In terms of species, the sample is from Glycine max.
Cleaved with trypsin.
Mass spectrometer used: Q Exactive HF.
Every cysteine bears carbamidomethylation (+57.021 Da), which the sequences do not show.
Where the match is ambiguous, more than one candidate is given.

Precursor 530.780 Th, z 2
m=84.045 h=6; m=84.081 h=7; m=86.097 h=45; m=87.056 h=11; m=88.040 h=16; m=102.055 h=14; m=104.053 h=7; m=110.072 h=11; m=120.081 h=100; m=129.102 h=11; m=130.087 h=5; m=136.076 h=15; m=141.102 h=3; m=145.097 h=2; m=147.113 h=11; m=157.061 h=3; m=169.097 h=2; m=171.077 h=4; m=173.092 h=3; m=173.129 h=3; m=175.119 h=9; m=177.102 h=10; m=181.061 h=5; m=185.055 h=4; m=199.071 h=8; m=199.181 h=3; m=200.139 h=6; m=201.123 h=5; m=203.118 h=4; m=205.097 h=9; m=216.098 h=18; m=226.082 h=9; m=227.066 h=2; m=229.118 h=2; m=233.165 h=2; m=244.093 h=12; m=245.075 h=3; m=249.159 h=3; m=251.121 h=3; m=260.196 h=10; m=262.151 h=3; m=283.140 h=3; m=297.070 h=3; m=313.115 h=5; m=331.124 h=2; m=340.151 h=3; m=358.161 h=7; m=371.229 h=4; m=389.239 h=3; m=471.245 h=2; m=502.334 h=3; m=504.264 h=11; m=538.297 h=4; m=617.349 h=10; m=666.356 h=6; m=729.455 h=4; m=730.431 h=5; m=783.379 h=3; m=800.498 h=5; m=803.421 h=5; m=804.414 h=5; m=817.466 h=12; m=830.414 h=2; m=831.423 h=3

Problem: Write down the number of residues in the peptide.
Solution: 9 residues.

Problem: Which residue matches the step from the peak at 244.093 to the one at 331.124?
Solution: The residue mass of serine (S) is 87.032, which matches the gap of 87.031.

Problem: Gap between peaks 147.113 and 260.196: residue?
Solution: Taking the difference yields 113.083, in agreement with leucine or isoleucine (L/I), residue mass 113.084.

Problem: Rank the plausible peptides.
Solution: NESLIDELK (prob. 99%)

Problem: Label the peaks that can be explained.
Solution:
86.10 imm. L/I
216.10 a2
88.04 imm. D
102.06 imm. E
817.47 y7
244.09 b2
147.11 y1
129.10 y1-H2O
87.06 a1
504.26 y4
260.20 y2
617.35 y5
226.08 b2-H2O
84.08 imm. K-NH3
358.16 int(IDE)
84.05 imm. E-H2O
130.09 y1-NH3
730.43 y6
313.12 b3-H2O
371.23 y3-H2O
389.24 y3
340.15 int(IDE-H2O)
227.07 b2-NH3
331.12 b3
471.25 int(LIDE)